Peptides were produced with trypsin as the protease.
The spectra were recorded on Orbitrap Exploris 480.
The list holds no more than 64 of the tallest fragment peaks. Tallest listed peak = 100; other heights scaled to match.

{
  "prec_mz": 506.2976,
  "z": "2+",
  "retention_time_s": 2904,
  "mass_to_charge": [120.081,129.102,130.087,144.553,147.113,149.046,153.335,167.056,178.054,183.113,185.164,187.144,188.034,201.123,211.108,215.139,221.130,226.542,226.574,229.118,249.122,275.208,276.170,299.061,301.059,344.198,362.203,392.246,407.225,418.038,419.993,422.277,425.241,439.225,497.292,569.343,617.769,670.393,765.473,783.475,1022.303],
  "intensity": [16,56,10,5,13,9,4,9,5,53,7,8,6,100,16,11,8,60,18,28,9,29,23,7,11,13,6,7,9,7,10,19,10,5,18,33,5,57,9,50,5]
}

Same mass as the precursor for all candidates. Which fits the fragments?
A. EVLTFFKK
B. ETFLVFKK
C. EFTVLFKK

Result: A, EVLTFFKK. Per candidate, the matched b and y ions number 8 for A, 3 for B and 3 for C.

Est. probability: 0.99
Ion assignments: 147.113 y1 +K | 275.208 y2 +K | 422.277 y3 +F | 569.343 y4 +F | 670.393 y5 +T | 783.475 y6 +L | 392.246 y6++ | 229.118 b2 +EV | 129.102 y1-H2O | 130.087 y1-NH3 | 765.473 y6-H2O | 211.108 b2-H2O | 425.241 b4-H2O | 201.123 a2 | 497.292 precursor-H2O++ | 187.144 int. LT-CO | 215.139 int. LT | 221.130 int. TF-CO | 249.122 int. TF | 276.170 int. FK | 120.081 imm. F